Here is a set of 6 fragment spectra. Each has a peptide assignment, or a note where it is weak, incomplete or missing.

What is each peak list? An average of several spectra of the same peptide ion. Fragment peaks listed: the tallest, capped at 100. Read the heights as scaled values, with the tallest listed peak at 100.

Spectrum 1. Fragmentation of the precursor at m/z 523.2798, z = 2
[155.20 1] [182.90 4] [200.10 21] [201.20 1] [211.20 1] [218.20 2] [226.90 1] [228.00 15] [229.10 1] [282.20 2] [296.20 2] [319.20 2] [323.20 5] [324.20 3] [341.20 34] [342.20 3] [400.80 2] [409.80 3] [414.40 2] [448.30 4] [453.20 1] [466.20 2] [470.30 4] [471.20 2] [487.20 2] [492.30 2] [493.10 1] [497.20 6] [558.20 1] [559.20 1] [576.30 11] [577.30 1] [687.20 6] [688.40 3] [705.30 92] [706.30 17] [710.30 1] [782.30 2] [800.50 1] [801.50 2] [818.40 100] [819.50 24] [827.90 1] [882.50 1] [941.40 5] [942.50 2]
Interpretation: NLIEQETAK (very high)
Stretches of unproven order: T7-K9
Ions assigned:
319.20 → y3 +TAK
448.30 → y4 +E
576.30 → y5 +Q
705.30 → y6 +E
818.40 → y7 +I
409.80 → y7++
466.20 → y8++ +L
228.00 → b2 +NL
341.20 → b3 +I
470.30 → b4 +E
687.20 → y6-H2O
801.50 → y7-NH3
400.80 → y7-H2O++
323.20 → b3-H2O
200.10 → a2 or y2-H2O
577.30 → y5 iso1
706.30 → y6 iso1
819.50 → y7 iso1

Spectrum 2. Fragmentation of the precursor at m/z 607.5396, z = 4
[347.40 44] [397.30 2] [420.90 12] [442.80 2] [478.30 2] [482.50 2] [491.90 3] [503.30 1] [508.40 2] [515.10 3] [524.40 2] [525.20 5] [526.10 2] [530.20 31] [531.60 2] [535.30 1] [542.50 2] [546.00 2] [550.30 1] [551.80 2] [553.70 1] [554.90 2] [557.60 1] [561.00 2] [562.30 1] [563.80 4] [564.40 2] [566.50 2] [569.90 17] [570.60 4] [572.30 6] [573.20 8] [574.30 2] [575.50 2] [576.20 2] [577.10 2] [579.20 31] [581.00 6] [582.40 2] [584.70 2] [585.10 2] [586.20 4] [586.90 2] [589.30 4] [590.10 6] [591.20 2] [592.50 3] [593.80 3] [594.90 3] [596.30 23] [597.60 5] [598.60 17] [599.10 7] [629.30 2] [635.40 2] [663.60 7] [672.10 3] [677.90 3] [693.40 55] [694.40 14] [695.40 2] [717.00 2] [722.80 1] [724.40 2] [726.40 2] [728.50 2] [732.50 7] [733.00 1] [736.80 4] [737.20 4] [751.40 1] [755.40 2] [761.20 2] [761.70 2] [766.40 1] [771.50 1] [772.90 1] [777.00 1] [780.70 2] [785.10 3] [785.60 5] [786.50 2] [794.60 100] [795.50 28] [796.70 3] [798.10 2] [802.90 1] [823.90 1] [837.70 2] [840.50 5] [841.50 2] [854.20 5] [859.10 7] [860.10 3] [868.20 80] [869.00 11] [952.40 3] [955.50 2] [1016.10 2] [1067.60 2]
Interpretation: NHEILHSHVEEFDFPAQYSK (very high)
Stretches of unproven order: N1-E10, E11-F12, Y18-K20
Ions assigned:
397.30 → y3 +YSK
525.20 → y4 +Q
596.30 → y5 +A
693.40 → y6 +P
347.40 → y6++
840.50 → y7 +F
420.90 → y7++
955.50 → y8 +D
598.60 → b10++
794.60 → b13++ +EFD
530.20 → b13+++
868.20 → b14++ +F
526.10 → y4 iso1
694.40 → y6 iso1
841.50 → y7 iso1

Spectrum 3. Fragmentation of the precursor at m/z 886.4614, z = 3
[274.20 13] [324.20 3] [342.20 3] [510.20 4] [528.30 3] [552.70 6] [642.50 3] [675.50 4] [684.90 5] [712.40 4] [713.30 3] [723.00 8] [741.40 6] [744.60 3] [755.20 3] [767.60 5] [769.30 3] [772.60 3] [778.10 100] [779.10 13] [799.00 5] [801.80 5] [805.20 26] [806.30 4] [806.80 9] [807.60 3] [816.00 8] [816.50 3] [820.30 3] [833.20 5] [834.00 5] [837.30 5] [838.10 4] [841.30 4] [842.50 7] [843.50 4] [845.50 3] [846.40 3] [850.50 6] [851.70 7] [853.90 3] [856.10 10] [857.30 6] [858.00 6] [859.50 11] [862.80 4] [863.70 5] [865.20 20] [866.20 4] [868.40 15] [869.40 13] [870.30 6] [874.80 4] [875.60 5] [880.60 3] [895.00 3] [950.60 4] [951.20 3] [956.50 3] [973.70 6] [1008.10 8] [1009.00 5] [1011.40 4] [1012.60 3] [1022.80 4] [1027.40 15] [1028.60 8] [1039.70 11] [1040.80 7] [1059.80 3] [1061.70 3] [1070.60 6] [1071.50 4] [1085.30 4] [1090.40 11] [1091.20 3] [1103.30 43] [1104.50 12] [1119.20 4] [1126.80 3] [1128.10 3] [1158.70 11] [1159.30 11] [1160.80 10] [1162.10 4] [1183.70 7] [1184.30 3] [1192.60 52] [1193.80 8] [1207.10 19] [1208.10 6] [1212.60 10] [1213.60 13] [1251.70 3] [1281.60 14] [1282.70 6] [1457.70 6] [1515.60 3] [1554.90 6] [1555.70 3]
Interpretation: M[Oxidation]PPHYVQPHPPFSVFPAPILDVR (very high)
Stretches of unproven order: M1-P2, Y5-V6, P8-H9, P11-F12, S13-V14, F15-A17, P18-D21, V22-R23
Ions assigned:
274.20 → y2 +VR
712.40 → y6
1027.40 → y9 +FPA
1213.60 → y11 +SV
1457.70 → y13 +PF
1554.90 → y14 +P
778.10 → y14++
895.00 → y16++ +PH
1090.40 → y19++ +YVQ
1158.70 → y20++ +H
1207.10 → y21++ +P
805.20 → y21+++
342.20 → b3 +M[Oxidation]PP
741.40 → b6 +HYV
1103.30 → b9 +QPH
816.00 → b14++
1192.60 → b21++
806.80 → b14-H2O++
1028.60 → y9 iso1
1104.50 → b9 iso1

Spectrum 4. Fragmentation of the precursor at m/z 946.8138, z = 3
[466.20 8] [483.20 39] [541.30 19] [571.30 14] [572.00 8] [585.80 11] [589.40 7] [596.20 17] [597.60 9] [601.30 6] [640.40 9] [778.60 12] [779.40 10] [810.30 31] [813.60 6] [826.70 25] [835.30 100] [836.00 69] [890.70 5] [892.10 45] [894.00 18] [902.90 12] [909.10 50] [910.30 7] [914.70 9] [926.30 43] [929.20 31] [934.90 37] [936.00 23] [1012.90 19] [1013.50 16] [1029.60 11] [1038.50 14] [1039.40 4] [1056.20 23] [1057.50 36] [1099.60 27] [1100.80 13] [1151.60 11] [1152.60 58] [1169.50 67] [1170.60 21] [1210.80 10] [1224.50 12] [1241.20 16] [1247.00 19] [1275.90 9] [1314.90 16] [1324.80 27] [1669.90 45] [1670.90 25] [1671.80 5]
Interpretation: IPFNQTIELIPSEEQSSDTLIHGNR (high)
Stretches of unproven order: N4-I7, E8-L9, P11-Q15, S16-D18, T19-L20, N24-R25
Ions assigned:
483.20 → y4
596.20 → y5 +I
810.30 → y7 +TL
1099.60 → y10 +SSD
1669.90 → y15
835.30 → y15++
892.10 → y16++ +I
1012.90 → y18++ +EL
1241.20 → y22++
1314.90 → y23++ +F
909.10 → y24+++ +P
1169.50 → b10
1247.00 → b22++
1275.90 → b23++ +G
466.20 → y4-NH3
926.30 → b8-NH3
1038.50 → b9-H2O
1151.60 → b10-H2O
1152.60 → b10-NH3
1170.60 → b10 iso1
1670.90 → y15 iso1

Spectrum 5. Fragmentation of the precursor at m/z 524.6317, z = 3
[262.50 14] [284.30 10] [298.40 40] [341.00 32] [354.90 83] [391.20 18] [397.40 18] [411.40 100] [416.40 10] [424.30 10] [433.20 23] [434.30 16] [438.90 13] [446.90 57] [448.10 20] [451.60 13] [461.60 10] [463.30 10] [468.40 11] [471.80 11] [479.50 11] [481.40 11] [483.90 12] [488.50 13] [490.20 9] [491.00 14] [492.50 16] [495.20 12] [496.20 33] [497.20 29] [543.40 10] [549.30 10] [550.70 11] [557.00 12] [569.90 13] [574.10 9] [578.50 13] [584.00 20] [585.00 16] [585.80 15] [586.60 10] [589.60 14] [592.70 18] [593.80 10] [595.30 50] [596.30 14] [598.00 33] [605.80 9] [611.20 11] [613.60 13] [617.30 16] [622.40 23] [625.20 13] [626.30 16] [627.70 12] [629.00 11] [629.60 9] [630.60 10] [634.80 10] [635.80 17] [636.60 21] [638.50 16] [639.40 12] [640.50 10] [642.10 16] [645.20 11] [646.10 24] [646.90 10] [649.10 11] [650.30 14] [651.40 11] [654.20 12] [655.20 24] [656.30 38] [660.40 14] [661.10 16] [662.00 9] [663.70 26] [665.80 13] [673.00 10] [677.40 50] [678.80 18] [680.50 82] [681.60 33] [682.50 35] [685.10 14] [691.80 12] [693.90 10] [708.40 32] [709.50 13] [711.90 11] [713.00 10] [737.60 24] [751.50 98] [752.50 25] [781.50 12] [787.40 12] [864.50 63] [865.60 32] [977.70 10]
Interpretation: LVWVPGVIHPNNAR (moderate)
Ions assigned:
708.40 → y6
354.90 → y6++
411.40 → y7++ +I
680.50 → y12++
595.30 → b5
751.50 → b7 +GV
864.50 → b8 +I
598.00 → b11-H2O++
596.30 → b5 iso1
709.50 → y6 iso1
752.50 → b7 iso1
865.60 → b8 iso1

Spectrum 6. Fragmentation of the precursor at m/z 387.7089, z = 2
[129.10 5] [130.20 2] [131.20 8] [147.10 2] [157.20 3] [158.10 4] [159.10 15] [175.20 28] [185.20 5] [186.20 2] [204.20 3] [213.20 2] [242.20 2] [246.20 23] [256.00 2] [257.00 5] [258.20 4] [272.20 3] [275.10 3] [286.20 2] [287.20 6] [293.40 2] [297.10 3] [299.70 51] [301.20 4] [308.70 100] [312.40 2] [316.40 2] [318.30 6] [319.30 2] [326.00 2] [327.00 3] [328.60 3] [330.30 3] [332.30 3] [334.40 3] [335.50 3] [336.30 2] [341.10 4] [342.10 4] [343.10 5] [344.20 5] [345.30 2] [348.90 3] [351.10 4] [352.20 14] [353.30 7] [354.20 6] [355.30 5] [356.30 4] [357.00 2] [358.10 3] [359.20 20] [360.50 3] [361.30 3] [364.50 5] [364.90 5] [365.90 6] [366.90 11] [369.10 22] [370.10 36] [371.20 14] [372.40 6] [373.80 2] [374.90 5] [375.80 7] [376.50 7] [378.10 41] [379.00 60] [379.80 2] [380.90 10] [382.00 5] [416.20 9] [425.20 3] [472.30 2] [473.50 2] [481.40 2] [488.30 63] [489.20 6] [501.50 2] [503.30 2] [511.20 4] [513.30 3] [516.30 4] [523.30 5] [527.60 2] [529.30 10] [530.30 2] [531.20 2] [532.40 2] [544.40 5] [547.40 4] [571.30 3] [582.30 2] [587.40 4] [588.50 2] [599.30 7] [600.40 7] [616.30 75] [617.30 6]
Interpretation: SAQELAR (very high)
Stretches of unproven order: S1-A2
Ions assigned:
175.20 → y1 +R
246.20 → y2 +A
359.20 → y3 +L
488.30 → y4 +E
616.30 → y5 +Q
308.70 → y5++
159.10 → b2 +SA
287.20 → b3 +Q
416.20 → b4 +E
529.30 → b5 +L
600.40 → b6 +A
582.30 → b6-H2O
379.00 → p-H2O++
489.20 → y4 iso1
530.30 → b5 iso1
617.30 → y5 iso1

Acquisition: The sample was sourced from Schizosaccharomyces pombe. Fragmentation was carried out by CID. Fragment m/z values are accurate only to about 0.5.